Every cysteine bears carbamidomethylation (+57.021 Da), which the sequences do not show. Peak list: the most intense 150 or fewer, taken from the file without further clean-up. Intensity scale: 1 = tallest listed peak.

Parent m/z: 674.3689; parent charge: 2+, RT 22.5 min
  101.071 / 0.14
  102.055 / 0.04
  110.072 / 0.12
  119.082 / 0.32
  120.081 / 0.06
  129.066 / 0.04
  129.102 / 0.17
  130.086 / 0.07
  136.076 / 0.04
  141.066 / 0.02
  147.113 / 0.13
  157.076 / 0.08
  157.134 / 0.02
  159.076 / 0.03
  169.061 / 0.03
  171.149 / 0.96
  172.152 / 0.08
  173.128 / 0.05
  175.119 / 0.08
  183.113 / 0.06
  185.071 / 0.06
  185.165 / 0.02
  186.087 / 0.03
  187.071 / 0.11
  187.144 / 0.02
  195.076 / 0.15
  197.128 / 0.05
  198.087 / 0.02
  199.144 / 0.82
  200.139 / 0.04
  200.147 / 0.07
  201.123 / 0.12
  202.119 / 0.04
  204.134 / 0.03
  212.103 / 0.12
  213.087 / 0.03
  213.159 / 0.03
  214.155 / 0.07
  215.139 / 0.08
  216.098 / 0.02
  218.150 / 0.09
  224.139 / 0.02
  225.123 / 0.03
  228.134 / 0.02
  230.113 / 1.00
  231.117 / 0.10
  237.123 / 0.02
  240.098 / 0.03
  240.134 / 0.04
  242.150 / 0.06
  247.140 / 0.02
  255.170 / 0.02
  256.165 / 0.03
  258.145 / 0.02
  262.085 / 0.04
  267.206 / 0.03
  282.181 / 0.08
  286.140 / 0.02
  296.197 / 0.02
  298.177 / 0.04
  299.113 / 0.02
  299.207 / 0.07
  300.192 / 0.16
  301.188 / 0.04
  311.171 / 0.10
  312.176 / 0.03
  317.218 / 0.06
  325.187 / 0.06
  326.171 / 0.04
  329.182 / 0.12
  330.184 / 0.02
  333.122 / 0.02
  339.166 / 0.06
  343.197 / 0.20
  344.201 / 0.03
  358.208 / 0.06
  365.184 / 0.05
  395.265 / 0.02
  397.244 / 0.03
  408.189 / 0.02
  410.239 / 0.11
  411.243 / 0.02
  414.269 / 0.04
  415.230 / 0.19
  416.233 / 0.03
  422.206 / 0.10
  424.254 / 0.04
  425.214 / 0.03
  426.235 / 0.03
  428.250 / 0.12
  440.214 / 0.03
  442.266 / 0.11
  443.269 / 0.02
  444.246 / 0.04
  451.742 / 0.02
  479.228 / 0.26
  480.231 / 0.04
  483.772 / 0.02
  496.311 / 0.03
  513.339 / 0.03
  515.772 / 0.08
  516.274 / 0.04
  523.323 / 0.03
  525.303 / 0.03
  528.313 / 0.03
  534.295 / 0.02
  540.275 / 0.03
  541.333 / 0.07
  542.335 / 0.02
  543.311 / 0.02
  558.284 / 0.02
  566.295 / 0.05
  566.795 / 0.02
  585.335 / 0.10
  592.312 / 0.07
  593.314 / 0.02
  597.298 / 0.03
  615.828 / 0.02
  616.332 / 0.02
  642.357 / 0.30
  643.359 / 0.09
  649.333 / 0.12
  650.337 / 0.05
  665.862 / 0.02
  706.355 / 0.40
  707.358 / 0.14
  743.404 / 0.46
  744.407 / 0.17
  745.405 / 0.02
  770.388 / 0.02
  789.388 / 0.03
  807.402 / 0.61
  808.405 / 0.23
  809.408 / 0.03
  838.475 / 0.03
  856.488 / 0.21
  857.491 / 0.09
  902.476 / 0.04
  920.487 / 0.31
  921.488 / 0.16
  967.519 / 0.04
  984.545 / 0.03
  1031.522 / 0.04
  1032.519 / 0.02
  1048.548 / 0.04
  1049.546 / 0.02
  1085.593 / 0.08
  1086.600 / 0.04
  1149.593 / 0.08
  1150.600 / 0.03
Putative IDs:
1) VVTQLTGGLGGM(+15.99)AK	confident, 99%
Mods: oxidation on M12; Molecular formula: C57H102N16O19S; Theoretical neutral mass: 1346.7228 Da; Share of listed intensity explained: 81%; Cleavages seen: 12 of 13; From protein: Dihydrolipoyl dehydrogenase (lpdA, B6ELF5); Order not fixed by the main ion series: none
Labelled peaks: 101.071 immonium Q, 129.102 y1-H2O, 130.086 y1-NH3, 141.066 int. TG-H2O, 147.113 y1, 159.076 int. TG, 171.149 a2, 172.152 a2 13C, 187.144 int. LT-CO, 197.128 int. LT-H2O, 198.087 int. TGG-H2O, 199.144 b2, 200.139 y2-H2O, 200.147 b2 13C, 201.123 y2-NH3, 202.119 int. TQ-CO, 212.103 int. TQ-H2O, 214.155 int. QL-CO, 215.139 int. LT, 216.098 int. TGG, 218.150 y2, 228.134 int. GGL, 230.113 int. TQ, 231.117 int. TQ 13C, 242.150 int. QL, 262.085 int. GGM(+15.99), 282.181 b3-H2O, 300.192 b3, 301.188 y3-CH4SO, 311.171 int. VTQ-H2O, 312.176 int. VTQ-H2O 13C, 325.187 int. TQL-H2O, 329.182 int. VTQ, 330.184 int. VTQ 13C, 333.122 int. GGM(+15.99)A, 343.197 int. TQL, 344.201 int. TQL 13C, 358.208 y4-CH4SO, 365.184 y3, 410.239 b4-H2O, 411.243 b4-H2O 13C, 415.230 y5-CH4SO, 416.233 y5-CH4SO 13C, 422.206 y4, 428.250 b4, 442.266 int. VTQL, 443.269 int. VTQL 13C, 444.246 int. TQLT, 451.742 y10-H2O 2+, 479.228 y5, 480.231 y5 13C, 513.339 a5, 515.772 y11-H2O 2+, 516.274 y11-H2O 2+ 13C, 523.323 b5-H2O, 528.313 y6-CH4SO, 541.333 b5, 542.335 b5 13C, 566.295 y12-H2O 2+, 566.795 y12-H2O 2+ 13C, 585.335 y7-CH4SO, 592.312 y6, 593.314 y6 13C, 615.828 y13-H2O 2+, 616.332 y13-H2O 2+ 13C, 642.357 y8-CH4SO, 643.359 y8-CH4SO 13C, 649.333 y7, 650.337 y7 13C, 665.862 prec-NH3 2+, 706.355 y8, 707.358 y8 13C, 743.404 y9-CH4SO, 744.407 y9-CH4SO 13C, 745.405 y9-CH4SO 13C2, 789.388 y9-H2O, 807.402 y9, 808.405 y9 13C, 809.408 y9 13C2, 856.488 y10-CH4SO, 857.491 y10-CH4SO 13C, 902.476 y10-H2O, 920.487 y10, 921.488 y10 13C, 984.545 y11-CH4SO, 1031.522 y11-NH3, 1032.519 y11-NH3 13C, 1048.548 y11, 1049.546 y11 13C, 1085.593 y12-CH4SO, 1086.600 y12-CH4SO 13C, 1149.593 y12, 1150.600 y12 13C

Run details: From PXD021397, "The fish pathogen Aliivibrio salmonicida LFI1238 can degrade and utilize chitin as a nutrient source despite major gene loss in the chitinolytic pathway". The sample comes from Aliivibrio salmonicida LFI1238. Sample conditions: strain: LFI1238; medium: minimal medium with 1% beta-chitin as sole carbon source; time: mid-exponential phase. Enzymatic digestion was performed using trypsin. For these measurements the instrument was Q Exactive and fragmentation was done by HCD.